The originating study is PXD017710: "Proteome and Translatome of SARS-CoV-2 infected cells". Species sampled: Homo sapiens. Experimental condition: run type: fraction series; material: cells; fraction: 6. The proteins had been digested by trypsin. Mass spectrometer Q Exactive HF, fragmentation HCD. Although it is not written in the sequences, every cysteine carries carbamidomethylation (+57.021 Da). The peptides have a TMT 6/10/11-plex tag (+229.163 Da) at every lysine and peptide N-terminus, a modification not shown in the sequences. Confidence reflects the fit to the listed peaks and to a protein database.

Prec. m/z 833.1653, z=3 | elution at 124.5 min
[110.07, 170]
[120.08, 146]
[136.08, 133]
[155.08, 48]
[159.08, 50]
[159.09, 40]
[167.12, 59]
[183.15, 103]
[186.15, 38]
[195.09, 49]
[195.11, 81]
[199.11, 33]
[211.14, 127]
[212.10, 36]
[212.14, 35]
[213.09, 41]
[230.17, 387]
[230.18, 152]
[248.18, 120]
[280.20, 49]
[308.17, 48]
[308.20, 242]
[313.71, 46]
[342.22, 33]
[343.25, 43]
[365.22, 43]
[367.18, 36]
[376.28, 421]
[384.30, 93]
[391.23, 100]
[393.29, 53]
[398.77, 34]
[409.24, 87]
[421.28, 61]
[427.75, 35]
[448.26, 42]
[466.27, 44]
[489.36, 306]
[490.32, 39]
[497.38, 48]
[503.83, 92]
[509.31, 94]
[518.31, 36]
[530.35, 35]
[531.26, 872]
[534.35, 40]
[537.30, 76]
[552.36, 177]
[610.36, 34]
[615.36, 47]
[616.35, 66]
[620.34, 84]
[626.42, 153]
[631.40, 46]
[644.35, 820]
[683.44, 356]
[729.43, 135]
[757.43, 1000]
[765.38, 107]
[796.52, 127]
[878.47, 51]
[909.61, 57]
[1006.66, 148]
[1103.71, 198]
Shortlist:
  EGDIIPPLTGATPPLIGHLK (99%)
Modifications: only the fixed ones | Chemical formula: C110[13C]8H195N25[15N]2O31 | Monoisotopic mass: 2496.4721 Da | Mass error: +0.8 ppm | Explained intensity: 79% | Backbone bonds with an ion: 11 of 19 | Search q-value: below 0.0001 | From protein: TP53-binding protein 1 (TP53BP1, Q12888) | Protein positions: 911-930 | Order taken from the database: E1-D3, P6-T12
Annotation: 376.28: y1 | 489.36: y2 | 626.42: y3 | 313.71: y3++ | 683.44: y4 | 342.22: y4++ | 796.52: y5 | 398.77: y5++ | 909.61: y6 | 1006.66: y7 | 503.83: y7++ | 1103.71: y8 | 552.36: y8++ | 531.26: b3 | 644.35: b4 | 757.43: b5 | 616.35: a4 | 729.43: a5 | 159.08: int(TG) | 167.12: int(PP-CO) | 183.15: int(IP-CO) | 195.09: int(GH) | 195.11: int(PP) | 199.11: int(TP) | 211.14: int(IP) | 308.17: int(IGH) | 308.20: int(IPP) | 409.24: int(PPLT) | 421.28: int(IIPP) | 466.27: int(PPLTG) | 518.31: int(PLIGH) | 537.30: int(PPLTGA) | 615.36: int(PPLIGH) | 631.40: int(PLIGHL) | 110.07: imm H | 230.17: tag ion